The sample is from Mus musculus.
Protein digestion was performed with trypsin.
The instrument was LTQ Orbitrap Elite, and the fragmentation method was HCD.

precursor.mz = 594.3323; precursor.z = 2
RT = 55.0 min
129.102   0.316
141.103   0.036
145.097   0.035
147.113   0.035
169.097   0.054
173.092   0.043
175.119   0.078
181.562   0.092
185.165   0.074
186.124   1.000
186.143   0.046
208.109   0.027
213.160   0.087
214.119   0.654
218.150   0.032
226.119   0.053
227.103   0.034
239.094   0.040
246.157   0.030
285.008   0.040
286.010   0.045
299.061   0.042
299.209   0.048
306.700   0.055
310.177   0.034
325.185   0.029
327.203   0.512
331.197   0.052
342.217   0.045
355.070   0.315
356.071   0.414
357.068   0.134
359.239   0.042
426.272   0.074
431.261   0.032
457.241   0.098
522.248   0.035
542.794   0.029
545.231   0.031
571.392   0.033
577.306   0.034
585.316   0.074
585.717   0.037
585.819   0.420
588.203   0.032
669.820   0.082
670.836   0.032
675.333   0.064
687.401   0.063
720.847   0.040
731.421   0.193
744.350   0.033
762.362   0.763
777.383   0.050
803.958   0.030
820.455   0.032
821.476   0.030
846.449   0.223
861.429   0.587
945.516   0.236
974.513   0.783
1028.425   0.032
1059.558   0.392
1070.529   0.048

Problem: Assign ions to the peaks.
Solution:
175.119 y1
246.157 y2
359.239 y3
571.392 y5
731.421 y6
846.449 y7
945.516 y8
1059.558 y9
342.217 b3
457.241 b4
226.119 b2-17
325.185 b3-17
585.819 precursor-17(2+)

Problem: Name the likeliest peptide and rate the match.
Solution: KNVDC(+57.02)VLLAR (confident)

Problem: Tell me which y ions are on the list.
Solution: y1, y2, y3, y5, y6, y7, y8 and y9.

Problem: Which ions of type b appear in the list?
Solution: b3 and b4.

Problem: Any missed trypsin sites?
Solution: Number missed: 1, directly after K1.